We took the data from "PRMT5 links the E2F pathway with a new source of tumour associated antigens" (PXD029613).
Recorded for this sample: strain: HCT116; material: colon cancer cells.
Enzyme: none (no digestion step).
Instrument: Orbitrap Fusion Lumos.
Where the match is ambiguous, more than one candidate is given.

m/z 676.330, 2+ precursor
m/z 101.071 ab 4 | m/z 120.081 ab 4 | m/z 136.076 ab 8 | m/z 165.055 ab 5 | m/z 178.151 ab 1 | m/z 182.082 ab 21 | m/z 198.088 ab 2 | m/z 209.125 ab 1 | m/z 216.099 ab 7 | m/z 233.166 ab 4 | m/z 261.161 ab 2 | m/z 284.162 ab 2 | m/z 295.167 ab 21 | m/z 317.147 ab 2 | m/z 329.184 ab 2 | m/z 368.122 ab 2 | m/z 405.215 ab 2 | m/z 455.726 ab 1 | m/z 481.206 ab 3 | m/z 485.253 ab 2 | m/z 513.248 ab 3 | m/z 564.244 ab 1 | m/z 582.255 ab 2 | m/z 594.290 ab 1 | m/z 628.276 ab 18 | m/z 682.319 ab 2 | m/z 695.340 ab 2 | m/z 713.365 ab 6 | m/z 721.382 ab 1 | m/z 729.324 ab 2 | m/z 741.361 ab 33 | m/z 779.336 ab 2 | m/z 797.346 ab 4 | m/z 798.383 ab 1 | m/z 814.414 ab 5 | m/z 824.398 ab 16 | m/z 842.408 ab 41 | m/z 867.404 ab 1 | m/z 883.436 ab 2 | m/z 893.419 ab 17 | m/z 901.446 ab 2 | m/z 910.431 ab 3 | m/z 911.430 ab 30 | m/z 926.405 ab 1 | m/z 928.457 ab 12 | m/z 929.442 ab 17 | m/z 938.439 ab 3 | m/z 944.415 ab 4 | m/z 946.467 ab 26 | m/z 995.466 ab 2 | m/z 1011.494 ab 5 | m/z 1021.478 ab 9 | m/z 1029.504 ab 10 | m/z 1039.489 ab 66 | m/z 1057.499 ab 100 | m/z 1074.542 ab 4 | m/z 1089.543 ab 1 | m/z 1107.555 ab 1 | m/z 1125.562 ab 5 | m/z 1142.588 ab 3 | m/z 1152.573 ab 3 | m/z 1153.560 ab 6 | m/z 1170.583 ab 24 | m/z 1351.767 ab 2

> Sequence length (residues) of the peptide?
The peptide has 11 residues.

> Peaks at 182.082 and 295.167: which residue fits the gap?
Observed difference: 113.085. Matching residue: leucine or isoleucine (L/I). Residue mass: 113.084.

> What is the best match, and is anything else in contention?
FIDHDITSQLY
Assignment confidence: secure

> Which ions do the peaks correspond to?
182.082	y1
295.167	y2
261.161	b2
513.248	b4
628.276	b5
741.361	b6
842.408	b7
929.442	b8
1057.499	b9
1170.583	b10
405.215	y3-H2O
594.290	y10-NH3++
824.398	b7-H2O
911.430	b8-H2O
1039.489	b9-H2O
1152.573	b10-H2O
1153.560	b10-NH3
233.166	a2
485.253	a4
713.365	a6
814.414	a7
901.446	a8
1029.504	a9
1142.588	a10
198.088	internal SQ-H2O
216.099	internal SQ
317.147	internal TSQ
329.184	internal SQL
368.122	internal DHD
481.206	internal IDHD
101.071	immonium Q
120.081	immonium F
136.076	immonium Y

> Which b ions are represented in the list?
b2, b4, b5, b6, b7, b8, b9 and b10.

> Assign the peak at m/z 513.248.
The signal at m/z 513.248 is annotated b4: the first 4 residues (FIDH), charge 1+.

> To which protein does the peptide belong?
TBC1 domain family member 31 (TBC1D31, Q96DN5), residues 560 to 570.